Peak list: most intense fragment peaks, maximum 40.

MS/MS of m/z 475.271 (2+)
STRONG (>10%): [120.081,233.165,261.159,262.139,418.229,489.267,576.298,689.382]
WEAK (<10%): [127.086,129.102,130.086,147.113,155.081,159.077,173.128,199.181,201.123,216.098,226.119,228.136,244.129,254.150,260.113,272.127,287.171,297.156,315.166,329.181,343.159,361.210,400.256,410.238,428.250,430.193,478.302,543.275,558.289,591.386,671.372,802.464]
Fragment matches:
  147.113 y_1 +K
  262.139 y_2 +D
  361.210 y_3 +V
  418.229 y_4 +G
  489.267 y_5 +A
  576.298 y_6 +S
  689.382 y_7 +L
  802.464 y_8 +I
  261.159 b_2 +FI
  129.102 y_1-H2O
  130.086 y_1-NH3
  244.129 y_2-H2O
  558.289 y_6-H2O
  671.372 y_7-H2O
  233.165 a_2
  159.077 SA internal
  173.128 LS-CO internal
  201.123 LS internal
  216.098 SAG internal
  228.136 AGV internal
  315.166 SAGV internal
  329.181 LSAG internal
  343.159 AGVD internal
  120.081 immonium F
Sequence: FILSAGVDK
Est. probability: 99%
Modified residues: none
Molecular formula: C44H72N10O13
Calculated mass: 948.5280 Da
Protein: F-box-like/WD repeat-containing protein TBL1XR1 (Tbl1xr1, Q8BHJ5)
Location: 280-288
Organism: Mus musculus
Peptide ends: one end was not made by the enzyme

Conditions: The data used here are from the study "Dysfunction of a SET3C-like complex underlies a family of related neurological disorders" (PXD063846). Taxon: Mus musculus. Sample conditions: strain: Flp-In T-REx 293; material: cells; genotype: TBLR1 knockout; treatment: bait: wild-type TBLR1-mCherry. Proteins were subjected to digestion with trypsin. Fragmentation by HCD.